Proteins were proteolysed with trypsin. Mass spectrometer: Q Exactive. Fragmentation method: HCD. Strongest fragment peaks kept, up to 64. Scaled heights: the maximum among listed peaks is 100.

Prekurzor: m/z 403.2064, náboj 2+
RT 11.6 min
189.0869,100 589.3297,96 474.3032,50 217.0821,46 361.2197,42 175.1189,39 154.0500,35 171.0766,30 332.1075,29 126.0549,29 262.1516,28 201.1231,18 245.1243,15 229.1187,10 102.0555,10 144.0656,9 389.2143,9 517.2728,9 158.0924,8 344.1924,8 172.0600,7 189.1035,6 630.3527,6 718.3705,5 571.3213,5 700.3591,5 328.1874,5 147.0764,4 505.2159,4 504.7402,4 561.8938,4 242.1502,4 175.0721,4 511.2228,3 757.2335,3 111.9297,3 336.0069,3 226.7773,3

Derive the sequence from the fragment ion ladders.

The precursor's neutral mass is 804.398 Da, given m/z 403.2064 and charge 2+.

y series from the C-terminal end, starting value H2O + H+ (19.018):
y1 175.1189: +156.1011 = R
y2 262.1516: +87.0327 = S
y3 361.2197: +99.0681 = V
y4 474.3032: +113.0835 = L/I
y5 589.3297: +115.0265 = D
y6 718.3705: +129.0408 = E
Last y -> MH+ (whole peptide): 87.04 = S

Take a proton (1.007) as the start and read the b series from the N-terminus:
b2 217.0821: +216.0748 = possibly D + T, or E + S (order not shown)
b3 332.1075: +115.0254 = D

The matching peptide is SEDIVSR; 804.398 Da is its calculated mass. These steps cannot tell L from I.

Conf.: 0.99
Ion assignments:
a2	189.09
y5	589.33
y4	474.30
b2	217.08
y3	361.22
y1	175.12
b3	332.11
y2	262.15
internal-DI-CO	201.12
y2-NH3	245.12
internal-DI	229.12
E immonium	102.06
y1-NH3	158.09
y3-NH3	344.19
y6	718.37
y5-H2O	571.32
y6-H2O	700.36
internal-DIV	328.19